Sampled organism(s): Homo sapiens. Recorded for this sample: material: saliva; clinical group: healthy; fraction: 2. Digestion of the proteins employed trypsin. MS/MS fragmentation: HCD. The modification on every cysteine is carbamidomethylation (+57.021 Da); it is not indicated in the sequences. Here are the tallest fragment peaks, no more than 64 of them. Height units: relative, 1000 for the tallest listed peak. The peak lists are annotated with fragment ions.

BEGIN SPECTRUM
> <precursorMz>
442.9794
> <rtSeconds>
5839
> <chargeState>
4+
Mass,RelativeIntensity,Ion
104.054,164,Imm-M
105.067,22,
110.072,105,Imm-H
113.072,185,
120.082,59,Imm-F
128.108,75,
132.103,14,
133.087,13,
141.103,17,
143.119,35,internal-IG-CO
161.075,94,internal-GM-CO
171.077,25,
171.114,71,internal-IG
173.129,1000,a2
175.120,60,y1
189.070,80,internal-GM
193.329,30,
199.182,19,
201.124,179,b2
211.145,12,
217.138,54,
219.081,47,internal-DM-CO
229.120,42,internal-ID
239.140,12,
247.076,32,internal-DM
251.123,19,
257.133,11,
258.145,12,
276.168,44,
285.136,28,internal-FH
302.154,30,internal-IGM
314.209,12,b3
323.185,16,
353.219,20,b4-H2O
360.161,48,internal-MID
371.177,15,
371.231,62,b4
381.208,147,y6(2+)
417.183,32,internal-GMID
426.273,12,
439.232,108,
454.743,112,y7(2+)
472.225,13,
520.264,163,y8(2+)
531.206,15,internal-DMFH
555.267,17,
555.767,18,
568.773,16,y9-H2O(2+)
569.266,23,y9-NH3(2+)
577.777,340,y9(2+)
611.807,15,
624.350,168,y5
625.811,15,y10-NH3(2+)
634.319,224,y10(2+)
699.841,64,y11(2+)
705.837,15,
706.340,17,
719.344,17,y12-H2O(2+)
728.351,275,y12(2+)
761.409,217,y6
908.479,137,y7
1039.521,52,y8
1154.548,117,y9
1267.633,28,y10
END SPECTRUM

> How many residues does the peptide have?
15 residues in total.

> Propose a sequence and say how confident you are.
SIIGMIDMFHKYTGR
Estimated probability: 99%

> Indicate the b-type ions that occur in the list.
b2, b3 and b4.

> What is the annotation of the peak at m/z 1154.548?
m/z 1154.548 is due to y9, that is, the last 9 residues (DMFHKYTGR), charge 1+.

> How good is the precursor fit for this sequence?
The theoretical m/z is 442.9773, which gives an error of +4.8 ppm.

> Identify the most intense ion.
The signal at m/z 173.129 corresponds to a2, namely the first 2 residues (SI), charge 1+, minus CO.